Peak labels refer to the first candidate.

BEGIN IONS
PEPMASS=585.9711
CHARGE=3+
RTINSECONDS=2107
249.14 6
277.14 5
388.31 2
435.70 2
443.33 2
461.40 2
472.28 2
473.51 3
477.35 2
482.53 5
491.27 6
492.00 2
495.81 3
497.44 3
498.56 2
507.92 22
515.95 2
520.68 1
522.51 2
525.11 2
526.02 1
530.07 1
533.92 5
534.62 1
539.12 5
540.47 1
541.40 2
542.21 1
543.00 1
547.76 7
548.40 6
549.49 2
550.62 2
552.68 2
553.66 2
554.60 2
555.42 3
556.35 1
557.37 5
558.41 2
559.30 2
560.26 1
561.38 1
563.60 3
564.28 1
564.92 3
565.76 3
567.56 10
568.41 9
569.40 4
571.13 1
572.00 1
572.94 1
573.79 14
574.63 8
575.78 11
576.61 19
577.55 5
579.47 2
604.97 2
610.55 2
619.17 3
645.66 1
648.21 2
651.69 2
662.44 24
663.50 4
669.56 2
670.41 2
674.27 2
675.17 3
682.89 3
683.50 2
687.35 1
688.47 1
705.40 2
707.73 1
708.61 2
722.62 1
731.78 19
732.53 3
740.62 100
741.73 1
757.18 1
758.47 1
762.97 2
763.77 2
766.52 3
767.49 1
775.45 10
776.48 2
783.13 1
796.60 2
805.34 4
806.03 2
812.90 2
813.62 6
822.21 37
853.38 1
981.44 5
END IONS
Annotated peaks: 461.40: y5; 662.44: y7; 775.45: y8; 495.81: y10^2; 682.89: y13^2; 740.62: y14^2; 822.21: y15^2; 277.14: b2; 766.52: b6; 981.44: b8; 491.27: b8^2; 547.76: b9^2; 249.14: a2; 731.78: y14-H2O^2 or y14-NH3^2; 663.50: y7+i; 767.49: b6+i; 776.48: y8+i
Call: IYDKVM[Oxidation]SQINSGSGIK (prob. 0.99)
Molecular formula: C75H126N20O26S; Backbone bonds with an ion: 7 of 15; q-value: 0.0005; Order not fixed by the main ion series: K4-M6, S7-Q8, N10-S11, G12-K16

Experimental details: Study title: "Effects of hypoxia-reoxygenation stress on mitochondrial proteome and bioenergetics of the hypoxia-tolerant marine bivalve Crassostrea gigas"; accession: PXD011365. Origin (species): Magallana gigas. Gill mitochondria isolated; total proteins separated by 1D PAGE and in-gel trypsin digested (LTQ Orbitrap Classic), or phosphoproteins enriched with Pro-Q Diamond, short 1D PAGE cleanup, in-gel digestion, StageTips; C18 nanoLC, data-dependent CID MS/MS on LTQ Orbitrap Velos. Conditions of this sample: material: gill mitochondria. Digestion of the proteins employed trypsin. Note that fragmentation was by CID. Fragment masses are of low resolution, good to about 0.5 m/z.